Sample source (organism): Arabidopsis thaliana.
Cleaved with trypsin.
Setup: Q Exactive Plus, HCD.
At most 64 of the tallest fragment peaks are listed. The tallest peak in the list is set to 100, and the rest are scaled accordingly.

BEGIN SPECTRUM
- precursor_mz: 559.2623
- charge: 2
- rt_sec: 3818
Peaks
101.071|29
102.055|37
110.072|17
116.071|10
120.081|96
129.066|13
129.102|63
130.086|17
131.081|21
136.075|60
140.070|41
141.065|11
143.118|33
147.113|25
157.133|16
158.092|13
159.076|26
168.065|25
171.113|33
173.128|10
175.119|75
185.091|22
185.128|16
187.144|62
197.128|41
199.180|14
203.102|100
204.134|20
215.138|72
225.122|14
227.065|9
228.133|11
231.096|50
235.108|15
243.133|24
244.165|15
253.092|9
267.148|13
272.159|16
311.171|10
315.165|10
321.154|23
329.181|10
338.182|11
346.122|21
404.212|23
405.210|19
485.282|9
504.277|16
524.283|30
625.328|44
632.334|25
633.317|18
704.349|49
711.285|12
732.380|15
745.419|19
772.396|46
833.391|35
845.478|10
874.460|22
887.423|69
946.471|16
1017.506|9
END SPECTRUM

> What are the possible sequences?
TEDFTSVYR [99%]

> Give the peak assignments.
immonium E: 102.055
immonium F: 120.081
immonium Y: 136.075
y1-17: 158.092
y1: 175.119
a2: 203.102
b2: 231.096
y2-17: 321.154
y2: 338.182
b3: 346.122
y4: 524.283
y5: 625.328
y6: 772.396
y7: 887.423

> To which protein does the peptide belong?
Alpha-dioxygenase 1 (DOX1, Q9SGH6), residues 379 to 387; number of other genes with the same peptide: 3.

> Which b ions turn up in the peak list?
b2 and b3.

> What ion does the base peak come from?
Ion: a2. m/z: 203.102. Corresponds to the first 2 residues (TE), charge 1+, minus CO.